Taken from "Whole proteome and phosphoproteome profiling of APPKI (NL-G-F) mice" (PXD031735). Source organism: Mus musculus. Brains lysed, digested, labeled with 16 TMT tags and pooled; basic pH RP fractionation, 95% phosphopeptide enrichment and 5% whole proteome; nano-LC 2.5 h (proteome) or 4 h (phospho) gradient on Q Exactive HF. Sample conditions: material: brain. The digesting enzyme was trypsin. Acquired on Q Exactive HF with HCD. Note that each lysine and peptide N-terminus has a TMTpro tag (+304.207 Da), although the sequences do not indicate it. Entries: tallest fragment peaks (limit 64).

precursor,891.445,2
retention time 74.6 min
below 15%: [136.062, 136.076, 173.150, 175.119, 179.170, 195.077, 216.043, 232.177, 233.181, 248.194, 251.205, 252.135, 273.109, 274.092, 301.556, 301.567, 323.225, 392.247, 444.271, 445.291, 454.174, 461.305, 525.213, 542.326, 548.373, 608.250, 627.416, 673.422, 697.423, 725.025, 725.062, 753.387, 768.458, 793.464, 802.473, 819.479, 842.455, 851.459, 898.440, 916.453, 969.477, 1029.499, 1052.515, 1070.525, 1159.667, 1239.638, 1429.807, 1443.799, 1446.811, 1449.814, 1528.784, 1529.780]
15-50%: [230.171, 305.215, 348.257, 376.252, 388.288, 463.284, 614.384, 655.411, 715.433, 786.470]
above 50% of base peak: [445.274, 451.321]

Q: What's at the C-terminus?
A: Lysine [K].

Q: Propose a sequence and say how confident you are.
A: AS[Phospho]PLY[Phospho]ATYK (confidence 99%)

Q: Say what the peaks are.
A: 451.32: y1; 614.38: y2; 715.43: y3; 786.47: y4; 1029.50: y5; 1239.64: y7; 376.25: b1; 753.39: b4; 697.42: y3-H2O; 768.46: y4-H2O; 445.27: b2-H3PO4; 542.33: b3-H3PO4; 655.41: b4-H3PO4; 898.44: b5-H3PO4; 969.48: b6-H3PO4; 1070.53: b7-H3PO4; 348.26: a1; 842.46: prec-H3PO4++; 454.17: internal PLY[Phospho]; 525.21: internal PLY[Phospho]A; 136.08: imm. Y; 216.04: imm. Y(ph); 305.22: whole tag